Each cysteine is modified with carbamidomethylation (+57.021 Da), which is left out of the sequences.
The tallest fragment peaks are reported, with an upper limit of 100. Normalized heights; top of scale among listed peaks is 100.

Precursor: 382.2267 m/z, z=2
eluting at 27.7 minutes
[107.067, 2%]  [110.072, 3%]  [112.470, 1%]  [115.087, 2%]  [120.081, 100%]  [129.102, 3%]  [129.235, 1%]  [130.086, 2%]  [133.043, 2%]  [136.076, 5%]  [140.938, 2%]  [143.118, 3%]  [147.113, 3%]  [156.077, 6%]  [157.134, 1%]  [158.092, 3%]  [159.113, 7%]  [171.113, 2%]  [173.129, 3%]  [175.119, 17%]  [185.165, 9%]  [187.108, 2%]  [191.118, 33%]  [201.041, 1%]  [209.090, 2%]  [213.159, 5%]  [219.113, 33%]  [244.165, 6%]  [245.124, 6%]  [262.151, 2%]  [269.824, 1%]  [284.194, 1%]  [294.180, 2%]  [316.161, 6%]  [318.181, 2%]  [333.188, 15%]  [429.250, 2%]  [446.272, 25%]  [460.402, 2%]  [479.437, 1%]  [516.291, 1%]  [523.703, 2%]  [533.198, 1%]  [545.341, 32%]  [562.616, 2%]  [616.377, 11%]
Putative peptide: FAVIASR [confident, 99%]
Calculated monoisotopic mass: 762.4388 Da
Cleavages seen: 6 of 6
Observed mass: 762.439 Da
Stretches of unproven order: none
Explained peaks: 120.081 (F immonium), 143.118 (internal AV-CO), 158.092 (y1-NH3), 171.113 (internal AV), 175.119 (y1), 185.165 (internal VI-CO), 191.118 (a2), 213.159 (internal VI), 219.113 (b2), 245.124 (y2-NH3), 262.151 (y2), 284.194 (internal AVI), 316.161 (y3-NH3), 318.181 (b3), 333.188 (y3), 429.250 (y4-NH3), 446.272 (y4), 545.341 (y5), 616.377 (y6)

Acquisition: The sample originates from Oryza sativa. Recorded for this sample: material: etiolated seedlings; treatment: ethylene; dose: 10 μL/L; time: 8 h ethylene, 2-day-old seedlings; extract: GFP-Trap immunoprecipitation. The peptides come from proteins digested with trypsin. Acquisition instrument: Q Exactive.